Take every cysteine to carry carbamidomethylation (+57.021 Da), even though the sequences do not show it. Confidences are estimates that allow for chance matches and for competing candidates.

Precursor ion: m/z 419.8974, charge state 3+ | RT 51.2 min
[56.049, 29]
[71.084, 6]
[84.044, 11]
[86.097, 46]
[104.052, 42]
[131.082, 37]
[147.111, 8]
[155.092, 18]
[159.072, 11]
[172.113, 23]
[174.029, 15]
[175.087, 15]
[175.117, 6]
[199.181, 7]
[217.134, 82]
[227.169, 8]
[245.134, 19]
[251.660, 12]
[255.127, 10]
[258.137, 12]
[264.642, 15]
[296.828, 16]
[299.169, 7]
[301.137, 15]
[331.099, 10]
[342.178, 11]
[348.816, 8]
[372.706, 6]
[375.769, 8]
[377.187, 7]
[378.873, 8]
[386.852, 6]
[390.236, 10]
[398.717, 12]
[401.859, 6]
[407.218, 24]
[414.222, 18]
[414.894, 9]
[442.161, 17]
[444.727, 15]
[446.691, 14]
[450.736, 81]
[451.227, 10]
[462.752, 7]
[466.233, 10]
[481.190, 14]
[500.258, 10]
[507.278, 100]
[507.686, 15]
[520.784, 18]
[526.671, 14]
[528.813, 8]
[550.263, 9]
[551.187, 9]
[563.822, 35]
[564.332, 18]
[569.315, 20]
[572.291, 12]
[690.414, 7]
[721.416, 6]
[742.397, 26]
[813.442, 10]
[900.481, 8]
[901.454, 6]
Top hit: MLISAGIHYPR
Confidence: very strong
Monoisotopic mass: 1256.6700 Da
Share of listed intensity explained: 46%
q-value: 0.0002
From protein: Beta-galactosidase (L484_008787, W9SXA5)
Residues: 49-59
Neutral mass: 1256.670 Da
Fragment matches:
86.10 → immonium L/I
104.05 → immonium M
175.12 → y1
217.13 → a2
245.13 → b2
407.22 → y7 2+
414.22 → p-NH3 3+
450.74 → y8 2+
507.28 → y9 2+
563.82 → y10 2+
572.29 → y4
742.40 → y6
813.44 → y7
900.48 → y8

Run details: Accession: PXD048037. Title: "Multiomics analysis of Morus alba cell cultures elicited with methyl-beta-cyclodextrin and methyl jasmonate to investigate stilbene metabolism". Origin (species): Morus alba. Recorded for this sample: material: suspension culture cells; extract: total protein, phenol extraction, tryptic digest; time: 48 h. Proteins were digested with trypsin. Note that the data were acquired on 6550 iFunnel Q-TOF LC/MS with CID fragmentation.